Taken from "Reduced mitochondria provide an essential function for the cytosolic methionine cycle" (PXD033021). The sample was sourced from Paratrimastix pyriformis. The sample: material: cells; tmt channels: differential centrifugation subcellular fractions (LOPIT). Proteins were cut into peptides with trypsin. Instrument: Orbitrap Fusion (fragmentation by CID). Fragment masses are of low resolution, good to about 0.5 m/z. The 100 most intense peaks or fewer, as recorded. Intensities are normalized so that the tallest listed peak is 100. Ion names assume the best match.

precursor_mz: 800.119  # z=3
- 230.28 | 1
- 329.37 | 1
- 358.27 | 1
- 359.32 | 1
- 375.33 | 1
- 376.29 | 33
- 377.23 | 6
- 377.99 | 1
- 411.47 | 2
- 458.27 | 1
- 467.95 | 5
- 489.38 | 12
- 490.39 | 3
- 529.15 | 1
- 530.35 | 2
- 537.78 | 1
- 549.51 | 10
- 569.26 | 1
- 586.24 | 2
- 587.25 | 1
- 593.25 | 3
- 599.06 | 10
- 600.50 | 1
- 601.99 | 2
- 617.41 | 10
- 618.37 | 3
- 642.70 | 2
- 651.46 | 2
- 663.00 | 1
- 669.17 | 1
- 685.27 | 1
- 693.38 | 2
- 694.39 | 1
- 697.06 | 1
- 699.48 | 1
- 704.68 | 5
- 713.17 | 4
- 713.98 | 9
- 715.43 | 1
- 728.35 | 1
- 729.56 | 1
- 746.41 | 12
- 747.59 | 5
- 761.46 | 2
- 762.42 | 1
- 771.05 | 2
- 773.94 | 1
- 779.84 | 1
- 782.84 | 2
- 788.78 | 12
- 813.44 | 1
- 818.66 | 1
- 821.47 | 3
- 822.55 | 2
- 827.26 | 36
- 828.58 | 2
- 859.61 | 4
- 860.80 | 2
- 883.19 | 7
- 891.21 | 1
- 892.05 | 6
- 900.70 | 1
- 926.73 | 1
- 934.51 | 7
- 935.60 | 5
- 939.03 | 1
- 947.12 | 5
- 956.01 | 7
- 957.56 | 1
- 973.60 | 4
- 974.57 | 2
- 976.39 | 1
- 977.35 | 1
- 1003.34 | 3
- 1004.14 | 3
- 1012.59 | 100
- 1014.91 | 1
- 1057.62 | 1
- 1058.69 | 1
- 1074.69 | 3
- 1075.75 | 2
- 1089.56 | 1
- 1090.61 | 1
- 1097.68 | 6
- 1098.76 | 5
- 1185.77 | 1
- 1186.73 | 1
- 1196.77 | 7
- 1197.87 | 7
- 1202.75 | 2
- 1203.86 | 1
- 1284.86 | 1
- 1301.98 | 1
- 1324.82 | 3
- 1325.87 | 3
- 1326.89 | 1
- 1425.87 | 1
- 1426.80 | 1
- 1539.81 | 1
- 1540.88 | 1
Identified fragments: [(376.29, "y1 +K(+229.16)"), (489.38, "y2 +I"), (617.41, "y3 +Q"), (746.41, "y4 +E"), (859.61, "y5 +L"), (973.60, "y6 +N"), (1074.69, "y7 +T"), (1202.75, "y8 +Q"), (530.35, "b3 +(+229.16)-QTA"), (821.47, "b5 +YQ"), (934.51, "b6 +L"), (1097.68, "b7 +Y"), (549.51, "b7 2+"), (1196.77, "b8 +V"), (599.06, "b8 2+"), (1324.82, "b9 +Q"), (827.26, "b12 2+ +TNL"), (761.46, "b11-H2O 2+"), (377.23, "y1 isotope"), (490.39, "y2 isotope"), (618.37, "y3 isotope"), (747.59, "y4 isotope"), (822.55, "b5 isotope"), (860.80, "y5 isotope"), (935.60, "b6 isotope"), (974.57, "y6 isotope"), (1075.75, "y7 isotope"), (1197.87, "b8 isotope"), (1203.86, "y8 isotope"), (1325.87, "b9 isotope")]
Ranking:
#1 (+229.16)-QTAYQLYVQTNLEQIK(+229.16) (confidence 99%)
Modifications: a TMT 6/10/11-plex tag on the N-terminus and a TMT 6/10/11-plex tag on K16
Chemical formula: C103[13C]8H178N24[15N]2O32
Calculated monoisotopic mass: 2397.3310 Da
Cleavages seen: 12 of 15
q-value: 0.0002
Protein match: Response regulator (PAPYR_5557, A0ABQ8UH70)
Location: 2710-2725
Organism: Paratrimastix pyriformis
Residues the ladder does not order: Q1-A3, Y4-Q5